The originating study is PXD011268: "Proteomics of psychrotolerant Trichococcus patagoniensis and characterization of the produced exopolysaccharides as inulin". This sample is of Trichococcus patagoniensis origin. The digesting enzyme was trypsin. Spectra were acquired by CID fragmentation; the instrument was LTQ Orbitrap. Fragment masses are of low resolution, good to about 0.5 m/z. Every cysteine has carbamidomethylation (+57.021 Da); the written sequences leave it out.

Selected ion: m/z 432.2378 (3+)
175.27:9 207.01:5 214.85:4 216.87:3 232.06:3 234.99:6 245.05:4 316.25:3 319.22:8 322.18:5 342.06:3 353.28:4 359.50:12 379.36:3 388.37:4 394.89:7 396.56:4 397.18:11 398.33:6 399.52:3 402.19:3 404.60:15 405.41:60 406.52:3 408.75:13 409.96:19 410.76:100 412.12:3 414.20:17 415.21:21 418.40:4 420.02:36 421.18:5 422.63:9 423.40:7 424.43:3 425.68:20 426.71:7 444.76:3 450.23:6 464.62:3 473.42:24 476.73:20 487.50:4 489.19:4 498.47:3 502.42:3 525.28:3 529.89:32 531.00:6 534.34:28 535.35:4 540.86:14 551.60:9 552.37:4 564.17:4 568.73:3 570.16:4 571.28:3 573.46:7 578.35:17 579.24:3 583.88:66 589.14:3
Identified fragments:
- y1, 175.27
- y2, 322.18
- y3, 450.23
- y4, 578.35
- y6++, 420.02
- y7++, 476.73
- y8++, 534.34
- y9++, 583.88
- b6++, 359.50
- b7-H2O++, 414.20
- y4 isotope, 579.24
Peptide: KVDNIM(ox)KQFR, near certain
Modified residues: oxidation on M6
Elemental formula: C56H95N17O16S
Calculated monoisotopic mass: 1293.6863 Da
Error: +4.0 ppm
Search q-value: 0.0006
Protein match: DNA-directed RNA polymerase subunit beta' (rpoC, A0A2T5IJC0)
Taxon: Trichococcus patagoniensis
Neutral mass: 1293.692 Da
Residues whose order the peaks leave open: I5-M6